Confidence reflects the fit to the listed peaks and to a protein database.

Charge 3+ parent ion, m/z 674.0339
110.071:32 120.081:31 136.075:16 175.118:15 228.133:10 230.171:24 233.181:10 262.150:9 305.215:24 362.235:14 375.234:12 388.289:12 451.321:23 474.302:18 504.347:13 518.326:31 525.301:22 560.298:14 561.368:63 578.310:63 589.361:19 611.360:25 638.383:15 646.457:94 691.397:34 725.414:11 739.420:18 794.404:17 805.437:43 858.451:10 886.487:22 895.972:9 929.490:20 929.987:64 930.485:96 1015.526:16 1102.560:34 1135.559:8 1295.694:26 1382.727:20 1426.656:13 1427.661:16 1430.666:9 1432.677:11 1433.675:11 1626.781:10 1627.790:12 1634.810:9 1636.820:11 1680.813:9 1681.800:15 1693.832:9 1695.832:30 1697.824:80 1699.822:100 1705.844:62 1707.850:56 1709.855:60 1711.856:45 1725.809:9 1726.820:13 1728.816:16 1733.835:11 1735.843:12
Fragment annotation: y1+ +R (175.12), y2+ +S (262.15), y3+ +I (375.23), y4+ +V (474.30), y5+ +H (611.36), y6+ +Q (739.42), y7+ +F (886.49), y8+ +E (1015.53), y9+ +S (1102.56), b3+ +(tmtpro)-DGT (578.31), b4+ +I (691.40), b5+ +N (805.44), b3-H2O+ (560.30), immonium H (110.07), immonium F (120.08), whole tag (305.22)
Call: (tmtpro)-DGTINLSEFQHVISR
Match confidence: firm
Also possible: none found
Precursor mass error: +4.4 ppm | Share of listed intensity explained: 24% | Backbone bonds with an ion: 12 of 14 | Protein's organism: Homo sapiens | Stretches of unproven order: D1-T3

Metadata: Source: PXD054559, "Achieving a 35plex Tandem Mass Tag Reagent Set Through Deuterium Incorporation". Species sampled: Homo sapiens. The sample: material: cells. Digest: trypsin. The experiment used HCD for fragmentation.